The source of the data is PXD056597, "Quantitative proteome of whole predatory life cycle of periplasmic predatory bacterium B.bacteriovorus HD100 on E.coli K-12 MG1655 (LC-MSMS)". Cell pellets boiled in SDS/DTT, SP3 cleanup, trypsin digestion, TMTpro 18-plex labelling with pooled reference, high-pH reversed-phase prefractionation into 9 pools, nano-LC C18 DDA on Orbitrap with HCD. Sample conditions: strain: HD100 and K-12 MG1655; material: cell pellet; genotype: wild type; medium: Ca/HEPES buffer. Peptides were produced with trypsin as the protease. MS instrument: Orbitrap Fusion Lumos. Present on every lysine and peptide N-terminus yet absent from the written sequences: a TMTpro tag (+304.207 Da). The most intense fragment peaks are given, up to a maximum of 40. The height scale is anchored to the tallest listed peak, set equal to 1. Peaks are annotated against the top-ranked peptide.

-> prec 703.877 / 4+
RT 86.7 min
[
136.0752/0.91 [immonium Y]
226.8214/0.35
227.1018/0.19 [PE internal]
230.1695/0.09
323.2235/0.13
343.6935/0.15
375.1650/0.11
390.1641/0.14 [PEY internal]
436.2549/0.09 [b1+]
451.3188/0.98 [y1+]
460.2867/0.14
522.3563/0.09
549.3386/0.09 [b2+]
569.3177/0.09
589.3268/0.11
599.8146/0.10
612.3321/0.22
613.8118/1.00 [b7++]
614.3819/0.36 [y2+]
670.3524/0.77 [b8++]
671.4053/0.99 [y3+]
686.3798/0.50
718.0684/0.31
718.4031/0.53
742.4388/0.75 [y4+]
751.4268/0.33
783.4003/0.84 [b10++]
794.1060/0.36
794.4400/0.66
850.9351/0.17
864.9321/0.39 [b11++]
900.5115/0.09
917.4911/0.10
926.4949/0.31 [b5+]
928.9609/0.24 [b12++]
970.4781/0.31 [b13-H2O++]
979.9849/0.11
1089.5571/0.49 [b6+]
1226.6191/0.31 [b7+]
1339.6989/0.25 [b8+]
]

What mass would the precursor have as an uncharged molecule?
It comes to 2811.479 Da, via (m/z − 1.00728) × 4.

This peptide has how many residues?
18 residues long.

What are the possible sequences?
1) MLTEFYHLPEYQTLAGYK [99%]